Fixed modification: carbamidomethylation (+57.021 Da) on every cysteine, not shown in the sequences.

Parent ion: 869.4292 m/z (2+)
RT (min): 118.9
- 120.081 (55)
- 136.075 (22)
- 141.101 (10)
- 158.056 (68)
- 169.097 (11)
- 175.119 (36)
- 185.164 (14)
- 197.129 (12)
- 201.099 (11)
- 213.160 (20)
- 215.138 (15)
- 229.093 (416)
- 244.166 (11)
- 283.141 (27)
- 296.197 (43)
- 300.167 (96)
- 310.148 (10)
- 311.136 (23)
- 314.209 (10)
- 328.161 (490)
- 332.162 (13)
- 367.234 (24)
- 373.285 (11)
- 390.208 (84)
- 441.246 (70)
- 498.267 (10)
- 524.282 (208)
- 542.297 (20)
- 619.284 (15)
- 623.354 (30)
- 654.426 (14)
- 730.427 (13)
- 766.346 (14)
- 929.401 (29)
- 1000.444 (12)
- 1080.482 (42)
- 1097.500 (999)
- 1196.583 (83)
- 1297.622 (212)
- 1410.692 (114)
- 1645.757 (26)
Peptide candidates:
#1 [Carbamyl]-NAVITVPAYFNDSQR (90%)
Error: -2.5 ppm; Intensity explained: 96%; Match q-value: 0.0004; Neutral mass: 1736.844 Da
Marked peaks:
120.081 Imm-F
136.075 Imm-Y
141.101 internal PA-CO
158.056 b_1
169.097 internal PA
175.119 y_1
185.164 internal VI-CO
197.129 internal VP
201.099 a_2
213.160 internal VI
215.138 internal IT
229.093 b_2
296.197 internal VIT-H2O
300.167 a_3
310.148 b_3-H2O
311.136 b_3-NH3
314.209 internal VIT
328.161 b_3
332.162 internal PAY
390.208 y_3
441.246 b_4
524.282 b_5-H2O
542.297 b_5
619.284 y_5
623.354 b_6-H2O
766.346 y_6
929.401 y_7
1000.444 y_8
1080.482 y_9-NH3
1097.500 y_9
1196.583 y_10
1297.622 y_11
1410.692 y_12

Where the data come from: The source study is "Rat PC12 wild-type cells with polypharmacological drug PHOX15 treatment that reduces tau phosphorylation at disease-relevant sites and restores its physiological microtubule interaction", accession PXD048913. Biological source: Rattus norvegicus. Proteolysis was carried out with trypsin. Instrument: Q Exactive.